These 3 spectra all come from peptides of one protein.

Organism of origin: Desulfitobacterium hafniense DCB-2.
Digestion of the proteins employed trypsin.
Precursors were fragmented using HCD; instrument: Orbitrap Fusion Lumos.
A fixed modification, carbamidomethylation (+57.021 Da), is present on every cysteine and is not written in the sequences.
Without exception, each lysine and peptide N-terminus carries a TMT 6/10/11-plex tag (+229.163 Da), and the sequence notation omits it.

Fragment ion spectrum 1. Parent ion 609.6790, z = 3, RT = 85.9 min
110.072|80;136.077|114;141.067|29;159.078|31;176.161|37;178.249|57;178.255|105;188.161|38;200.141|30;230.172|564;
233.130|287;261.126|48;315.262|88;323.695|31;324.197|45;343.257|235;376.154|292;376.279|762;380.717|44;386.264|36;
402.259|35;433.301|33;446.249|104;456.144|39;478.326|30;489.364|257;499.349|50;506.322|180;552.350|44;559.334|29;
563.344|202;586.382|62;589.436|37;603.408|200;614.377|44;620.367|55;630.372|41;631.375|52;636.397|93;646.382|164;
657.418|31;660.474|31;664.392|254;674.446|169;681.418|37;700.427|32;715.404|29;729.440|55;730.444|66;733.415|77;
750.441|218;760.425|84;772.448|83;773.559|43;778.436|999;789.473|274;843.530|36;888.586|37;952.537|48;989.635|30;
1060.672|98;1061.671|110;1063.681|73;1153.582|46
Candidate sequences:
1. LYGTNPYDANIK: 0.99
Annotated peaks: 376.279 is y1 | 489.364 is y2 | 603.408 is y3 | 674.446 is y4 | 789.473 is y5 | 952.537 is y6 | 343.257 is b1 | 506.322 is b2 | 563.344 is b3 | 664.392 is b4 | 778.436 is b5 | 1153.582 is b8 | 586.382 is y3-NH3 | 657.418 is y4-NH3 | 772.448 is y5-NH3 | 646.382 is b4-H2O | 760.425 is b5-H2O | 315.262 is a1 | 478.326 is a2 | 636.397 is a4 | 750.441 is a5 | 141.067 is internal GT-H2O | 159.078 is internal GT | 233.130 is internal PY-CO | 261.126 is internal PY | 376.154 is internal PYD | 136.077 is imm(Y) | 230.172 is cleaved tag

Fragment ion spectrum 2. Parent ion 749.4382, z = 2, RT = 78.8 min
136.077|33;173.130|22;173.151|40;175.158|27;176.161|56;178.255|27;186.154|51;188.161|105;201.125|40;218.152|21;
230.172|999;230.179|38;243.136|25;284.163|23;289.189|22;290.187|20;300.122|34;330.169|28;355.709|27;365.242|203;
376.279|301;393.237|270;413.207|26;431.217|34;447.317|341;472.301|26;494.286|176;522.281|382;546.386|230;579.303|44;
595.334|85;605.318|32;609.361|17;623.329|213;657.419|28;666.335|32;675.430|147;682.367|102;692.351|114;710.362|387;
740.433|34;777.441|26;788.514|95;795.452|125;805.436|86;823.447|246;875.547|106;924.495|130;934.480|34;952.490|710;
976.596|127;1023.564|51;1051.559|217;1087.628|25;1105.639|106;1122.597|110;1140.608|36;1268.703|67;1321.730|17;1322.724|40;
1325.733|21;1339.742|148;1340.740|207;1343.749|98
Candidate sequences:
1. YETSLEVAK: 0.99
Annotated peaks: 376.279 is y1 | 447.317 is y2 | 546.386 is y3 | 675.430 is y4 | 788.514 is y5 | 875.547 is y6 | 976.596 is y7 | 1105.639 is y8 | 393.237 is b1 | 522.281 is b2 | 623.329 is b3 | 710.362 is b4 | 823.447 is b5 | 952.490 is b6 | 1051.559 is b7 | 1122.597 is b8 | 657.419 is y4-H2O | 1087.628 is y8-H2O | 605.318 is b3-H2O | 692.351 is b4-H2O | 805.436 is b5-H2O | 934.480 is b6-H2O | 365.242 is a1 | 494.286 is a2 | 595.334 is a3 | 682.367 is a4 | 795.452 is a5 | 924.495 is a6 | 1023.564 is a7 | 740.433 is precursor-H2O^2+ | 173.130 is internal SL-CO | 201.125 is internal SL | 243.136 is internal LE | 330.169 is internal SLE | 431.217 is internal ETSL | 136.077 is imm(Y) | 230.172 is cleaved tag

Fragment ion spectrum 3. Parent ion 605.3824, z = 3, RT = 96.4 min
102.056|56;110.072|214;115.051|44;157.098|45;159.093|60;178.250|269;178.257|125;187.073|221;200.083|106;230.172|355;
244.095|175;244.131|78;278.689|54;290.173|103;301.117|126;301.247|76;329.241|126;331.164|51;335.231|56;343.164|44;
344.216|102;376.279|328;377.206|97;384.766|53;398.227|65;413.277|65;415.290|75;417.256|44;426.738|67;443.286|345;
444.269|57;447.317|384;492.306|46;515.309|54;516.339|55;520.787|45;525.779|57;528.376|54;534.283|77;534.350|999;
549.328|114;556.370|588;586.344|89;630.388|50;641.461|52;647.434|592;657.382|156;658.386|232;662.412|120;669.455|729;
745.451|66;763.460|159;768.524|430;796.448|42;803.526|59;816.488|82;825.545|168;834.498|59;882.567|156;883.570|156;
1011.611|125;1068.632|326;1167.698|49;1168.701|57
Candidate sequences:
1. NVIIVGGEGVISAK: 0.99
Annotated peaks: 376.279 is y1 | 447.317 is y2 | 534.350 is y3 | 647.434 is y4 | 803.526 is y6 | 344.216 is b1 | 443.286 is b2 | 556.370 is b3 | 669.455 is b4 | 768.524 is b5 | 825.545 is b6 | 882.567 is b7 | 1011.611 is b8 | 1068.632 is b9 | 1167.698 is b10 | 516.339 is y3-H2O | 415.290 is a2 | 528.376 is a3 | 641.461 is a4 | 115.051 is internal GG | 157.098 is internal VG | 187.073 is internal GE | 244.095 is internal GGE | 301.117 is internal GGEG | 343.164 is internal VGGE | 102.056 is imm(E) | 230.172 is cleaved tag | 883.570 is b7 isotope | 1168.701 is b10 isotope

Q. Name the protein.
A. Putative cell wall binding repeat 2-containing protein (Dhaf_4482, B8FWI5).

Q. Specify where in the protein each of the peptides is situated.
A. NVIIVGGEGVISAK (204-217), YETSLEVAK (238-246), LYGTNPYDANIK (325-336).

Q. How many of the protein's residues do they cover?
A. Coverage by residue: 35 of 795 (4%).